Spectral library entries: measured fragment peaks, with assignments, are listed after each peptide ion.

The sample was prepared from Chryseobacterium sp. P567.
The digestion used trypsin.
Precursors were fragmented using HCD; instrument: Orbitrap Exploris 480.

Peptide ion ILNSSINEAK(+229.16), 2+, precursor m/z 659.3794
173.128 4 | 174.087 5 internal-NS-CO | 199.180 43 a2 | 202.081 19 internal-NS | 227.175 29 b2 | 228.134 11 internal-LN |
230.170 19 cleaved tag | 244.093 4 internal-NE | 253.093 7 | 270.145 7 | 271.104 17 | 296.197 4 |
297.155 4 internal-LNS-H2O | 301.207 5 | 315.166 6 internal-LNS | 341.218 11 b3 | 357.177 4 internal-INE | 366.177 8 |
367.161 7 | 376.276 40 y1 | 383.228 4 | 384.188 13 | 402.198 4 internal-LNSS | 447.313 67 y2 |
479.262 5 | 497.272 6 b5-H2O | 558.344 8 y3-H2O | 576.355 32 y3 | 615.311 6 | 672.386 4 y4-H2O |
673.372 11 y4-NH3 | 690.398 100 y4 | 701.367 7 | 786.454 4 y5-NH3 | 803.481 37 y5 | 890.513 31 y6 |
977.545 27 y7 | 1074.562 6 y8-NH3 | 1091.588 22 y8 | 1215.643 4
Confidence: high, 99%